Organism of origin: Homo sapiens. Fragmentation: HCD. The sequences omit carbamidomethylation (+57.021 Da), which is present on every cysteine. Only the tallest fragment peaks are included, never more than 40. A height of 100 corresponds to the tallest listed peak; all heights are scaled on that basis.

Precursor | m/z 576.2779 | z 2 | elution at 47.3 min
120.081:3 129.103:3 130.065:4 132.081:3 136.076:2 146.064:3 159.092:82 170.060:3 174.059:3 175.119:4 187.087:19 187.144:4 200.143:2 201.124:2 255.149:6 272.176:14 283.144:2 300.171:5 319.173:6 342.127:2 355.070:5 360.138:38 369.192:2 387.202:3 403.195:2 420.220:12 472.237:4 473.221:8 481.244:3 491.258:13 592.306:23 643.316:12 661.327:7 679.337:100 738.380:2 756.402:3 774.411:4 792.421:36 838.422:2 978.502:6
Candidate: (ac)-MWLSTATGSR (high, 99%)
Modifications: acetylation on the N-terminus | Molecular formula: C49H78N14O16S | Theoretical neutral mass: 1150.5441 Da | Precursor error: -2.5 ppm | From protein: Insulin receptor substrate 4 (IRS4, O14654) | Protein's organism: Homo sapiens | Neutral mass: 1150.541 Da
Peak annotations:
146.064 → a1
159.092 → W immonium
174.059 → b1
175.119 → y1
201.124 → internal LS
272.176 → internal WL-CO
300.171 → internal WL
319.173 → y3
342.127 → b2-H2O
360.138 → b2
369.192 → internal WLS-H2O
387.202 → internal WLS
403.195 → y4-NH3
420.220 → y4
473.221 → b3
481.244 → y9-NH3²⁺
491.258 → y5
592.306 → y6
661.327 → y7-H2O
679.337 → y7
774.411 → y8-H2O
792.421 → y8
978.502 → y9